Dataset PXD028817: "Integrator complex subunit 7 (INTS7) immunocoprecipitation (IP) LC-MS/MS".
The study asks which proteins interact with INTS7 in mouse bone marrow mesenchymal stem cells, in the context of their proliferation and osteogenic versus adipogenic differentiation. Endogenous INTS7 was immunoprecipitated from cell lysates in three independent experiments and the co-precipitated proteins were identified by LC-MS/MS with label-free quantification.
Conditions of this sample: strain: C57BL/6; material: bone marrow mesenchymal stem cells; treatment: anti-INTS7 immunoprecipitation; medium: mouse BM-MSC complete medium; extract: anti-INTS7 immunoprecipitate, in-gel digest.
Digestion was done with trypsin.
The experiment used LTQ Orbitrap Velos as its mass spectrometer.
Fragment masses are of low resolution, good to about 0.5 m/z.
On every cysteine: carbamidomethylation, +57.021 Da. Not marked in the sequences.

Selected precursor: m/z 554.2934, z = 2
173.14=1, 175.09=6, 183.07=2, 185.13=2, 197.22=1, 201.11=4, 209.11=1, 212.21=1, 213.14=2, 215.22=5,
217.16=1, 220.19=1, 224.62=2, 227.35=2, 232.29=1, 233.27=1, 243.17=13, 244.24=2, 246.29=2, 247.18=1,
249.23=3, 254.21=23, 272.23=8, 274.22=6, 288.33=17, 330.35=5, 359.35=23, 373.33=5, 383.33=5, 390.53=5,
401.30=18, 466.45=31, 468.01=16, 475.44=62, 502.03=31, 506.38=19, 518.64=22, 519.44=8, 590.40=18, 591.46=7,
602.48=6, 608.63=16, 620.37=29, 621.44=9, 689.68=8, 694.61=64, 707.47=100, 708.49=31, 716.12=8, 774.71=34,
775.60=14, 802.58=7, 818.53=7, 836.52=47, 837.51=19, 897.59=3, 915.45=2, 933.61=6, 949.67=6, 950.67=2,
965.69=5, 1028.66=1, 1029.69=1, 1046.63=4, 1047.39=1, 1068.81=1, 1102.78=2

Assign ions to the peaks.
175.09 → y1
373.33 → y3
602.48 → y5
836.52 → y7
506.38 → b5
933.61 → b9
502.03 → y9-H2O^2
401.30 → b4-H2O
359.35 → b7-H2O^2
915.45 → b9-H2O
707.47 → a7
254.21 → b3-H2O or y2-H2O
837.51 → y7 M+1

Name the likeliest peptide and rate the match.
  SPSFSKTTPR (confidence 0.99)

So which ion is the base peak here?
The peak at m/z 707.47 belongs to a7, i.e. the first 7 residues (SPSFSKT), charge 1+, minus CO.

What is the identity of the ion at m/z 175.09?
The identity of the m/z 175.09 peak is y1: the last residue (R), charge 1+.

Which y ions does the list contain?
y1, y3, y5 and y7.